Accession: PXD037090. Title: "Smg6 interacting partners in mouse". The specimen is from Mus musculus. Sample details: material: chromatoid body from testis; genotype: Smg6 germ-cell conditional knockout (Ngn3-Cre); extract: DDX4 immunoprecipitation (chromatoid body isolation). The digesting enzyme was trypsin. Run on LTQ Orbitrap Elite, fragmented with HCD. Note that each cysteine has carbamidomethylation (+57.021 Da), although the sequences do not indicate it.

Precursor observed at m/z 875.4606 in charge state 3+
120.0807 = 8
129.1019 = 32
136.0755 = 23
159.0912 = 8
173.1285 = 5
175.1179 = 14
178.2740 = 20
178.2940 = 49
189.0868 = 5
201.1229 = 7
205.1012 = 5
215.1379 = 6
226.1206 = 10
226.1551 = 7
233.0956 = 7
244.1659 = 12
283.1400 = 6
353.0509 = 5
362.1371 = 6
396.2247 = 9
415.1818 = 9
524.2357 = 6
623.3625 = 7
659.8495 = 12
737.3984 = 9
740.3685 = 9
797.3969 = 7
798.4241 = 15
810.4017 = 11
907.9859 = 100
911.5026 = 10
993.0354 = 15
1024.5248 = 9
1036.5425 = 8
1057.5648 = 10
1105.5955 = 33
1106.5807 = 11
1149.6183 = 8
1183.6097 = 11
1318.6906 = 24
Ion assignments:
175.1179 y1 +R
623.3625 y11^2
907.9859 y16^2
993.0354 y18^2 +GI
1105.5955 y20^2 +PQ
415.1818 b4
810.4017 b8
283.1400 internal PQG
396.2247 internal PQGI
136.0755 immonium Y
Sequences that fit: {"IGEDPQGIPNNLMPYVSQVAIGRR": "toss-up"}
Precursor neutral mass: 2623.360 Da